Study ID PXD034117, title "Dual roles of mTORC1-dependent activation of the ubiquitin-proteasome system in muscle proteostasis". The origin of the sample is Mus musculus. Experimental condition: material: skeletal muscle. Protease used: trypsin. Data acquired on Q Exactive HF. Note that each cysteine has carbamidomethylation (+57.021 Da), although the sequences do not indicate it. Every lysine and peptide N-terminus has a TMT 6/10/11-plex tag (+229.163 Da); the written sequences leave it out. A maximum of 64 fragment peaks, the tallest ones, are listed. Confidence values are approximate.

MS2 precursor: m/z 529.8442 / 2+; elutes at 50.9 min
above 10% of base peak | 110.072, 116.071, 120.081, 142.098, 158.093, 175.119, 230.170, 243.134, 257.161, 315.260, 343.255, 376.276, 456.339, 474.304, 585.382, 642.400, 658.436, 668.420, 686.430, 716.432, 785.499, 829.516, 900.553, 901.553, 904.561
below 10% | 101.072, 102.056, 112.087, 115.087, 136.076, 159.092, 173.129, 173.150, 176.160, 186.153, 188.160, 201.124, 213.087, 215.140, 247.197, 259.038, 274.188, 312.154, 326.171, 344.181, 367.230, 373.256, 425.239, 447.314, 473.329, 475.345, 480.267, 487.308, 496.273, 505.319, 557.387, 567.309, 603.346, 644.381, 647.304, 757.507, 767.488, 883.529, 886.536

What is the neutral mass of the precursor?
Applying (m/z − 1.00728) × 2 yields 1057.674 Da.

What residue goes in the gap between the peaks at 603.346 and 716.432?
The residue matching the gap of 113.086 is leucine or isoleucine (L/I), residue mass 113.084.

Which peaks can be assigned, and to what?
175.119 [y1 +R]; 274.188 [y2 +V]; 373.256 [y3 +V]; 474.304 [y4 +T]; 603.346 [y5 +E]; 716.432 [y6 +I]; 343.255 [b1 +L]; 456.339 [b2 +I]; 585.382 [b3 +E]; 686.430 [b4 +T]; 785.499 [b5 +V]; 158.093 [y1-NH3]; 257.161 [y2-NH3]; 668.420 [b4-H2O]; 767.488 [b5-H2O]; 315.260 [a1]; 557.387 [a3]; 658.436 [a4]; 757.507 [a5]; 173.129 [int(TV-CO)]; 201.124 [int(TV)]; 215.140 [int(IE-CO)]; 243.134 [int(IE)]; 326.171 [int(IET-H2O)]; 344.181 [int(IET)]; 102.056 [immonium E]; 112.087 [immonium R-NH3]; 230.170 [cleaved tag]

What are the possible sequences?
LIETVVR
Match confidence: 98%
Runners-up: none

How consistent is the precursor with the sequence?
Expected m/z 529.8422; deviation +3.8 ppm.

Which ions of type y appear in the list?
y1, y2, y3, y4, y5 and y6.

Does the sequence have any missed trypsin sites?
None present.